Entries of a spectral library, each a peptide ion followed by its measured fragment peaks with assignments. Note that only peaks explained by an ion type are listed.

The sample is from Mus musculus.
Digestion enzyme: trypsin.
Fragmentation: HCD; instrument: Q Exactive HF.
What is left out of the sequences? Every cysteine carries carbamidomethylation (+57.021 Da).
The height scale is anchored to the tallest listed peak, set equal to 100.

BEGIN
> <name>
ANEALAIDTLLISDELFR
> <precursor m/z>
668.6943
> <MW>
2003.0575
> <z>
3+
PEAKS
- 120.081 [100] = immonium F
- 766.370 [87] = y6
- 879.455 [78] = y7
- 175.119 [48] = y1
- 992.540 [44] = y8
- 564.312 [42] = y4
- 186.087 [27] = b2
- 679.339 [27] = y5
- 315.129 [20] = b3
- 187.144 [18] = internal TL-28
- 322.187 [16] = y2
- 369.140 [14] = b4-17
- 215.139 [14] = internal TL
- 570.285 [13] = b6
- 169.060 [12] = b2-17
- 435.270 [12] = y3
- 173.128 [12] = internal IS-28
- 201.123 [12] = internal IS
- 386.167 [11] = b4
- 185.128 [11] = internal AL
- 158.092 [10] = a2
END
Assignment confidence: very high

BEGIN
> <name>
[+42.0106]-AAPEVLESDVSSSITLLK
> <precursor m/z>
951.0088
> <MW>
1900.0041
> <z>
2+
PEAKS
- 227.102 [100] = internal PE
- 326.170 [74] = internal PEV
- 510.254 [39] = b5
- 411.187 [38] = b4
- 1149.633 [29] = y11
- 1278.675 [25] = y12
- 848.509 [23] = y8
- 147.113 [22] = y1
- 474.327 [22] = y4
- 129.102 [21] = y1-18
- 1391.759 [21] = y13
- 199.107 [19] = internal PE-28
- 568.296 [16] = internal PEVLE
- 298.139 [14] = internal APE
- 260.196 [14] = y2
- 947.576 [14] = y9
- 439.255 [14] = internal PEVL
- 623.338 [13] = b6
- 1062.600 [11] = y10
- 130.086 [11] = y1-17
- 282.144 [10] = b3
- 761.478 [9] = y7
- 482.260 [7] = a5
- 185.092 [6] = b2
- 674.441 [6] = y6
- 397.207 [6] = internal APEV
- 215.138 [6] = internal IT
- 243.133 [6] = internal LE
- 373.280 [6] = y3
END
Assignment confidence: very high